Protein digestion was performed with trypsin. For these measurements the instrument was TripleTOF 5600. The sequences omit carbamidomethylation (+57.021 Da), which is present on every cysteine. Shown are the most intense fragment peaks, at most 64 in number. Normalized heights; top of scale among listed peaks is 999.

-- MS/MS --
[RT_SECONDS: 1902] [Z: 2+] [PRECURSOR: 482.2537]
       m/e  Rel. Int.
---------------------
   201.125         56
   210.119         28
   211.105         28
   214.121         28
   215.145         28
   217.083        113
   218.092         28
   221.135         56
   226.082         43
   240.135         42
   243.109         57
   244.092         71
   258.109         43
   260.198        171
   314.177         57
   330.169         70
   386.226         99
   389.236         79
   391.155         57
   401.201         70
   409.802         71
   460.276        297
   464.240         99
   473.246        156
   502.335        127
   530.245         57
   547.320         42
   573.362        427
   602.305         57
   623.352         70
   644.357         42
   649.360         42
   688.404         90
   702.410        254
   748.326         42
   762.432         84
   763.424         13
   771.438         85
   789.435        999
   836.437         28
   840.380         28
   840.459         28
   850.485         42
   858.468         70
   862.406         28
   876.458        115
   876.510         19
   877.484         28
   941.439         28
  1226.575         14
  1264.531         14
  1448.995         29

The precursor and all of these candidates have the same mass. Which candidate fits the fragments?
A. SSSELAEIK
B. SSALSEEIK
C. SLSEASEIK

Final answer: A, SSSELAEIK. Per candidate, the matched b and y ions number 7 for A, 4 for B and 4 for C.

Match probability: 0.99
Fragment annotation: 217.083 [internal-SE], 244.092 [b3-H2O], 260.198 [y2], 330.169 [internal-SEL], 389.236 [y3], 401.201 [internal-SELA], 460.276 [y4], 473.246 [p-H2O++], 573.362 [y5], 702.410 [y6], 771.438 [y7-H2O], 789.435 [y7], 858.468 [y8-H2O], 876.458 [y8]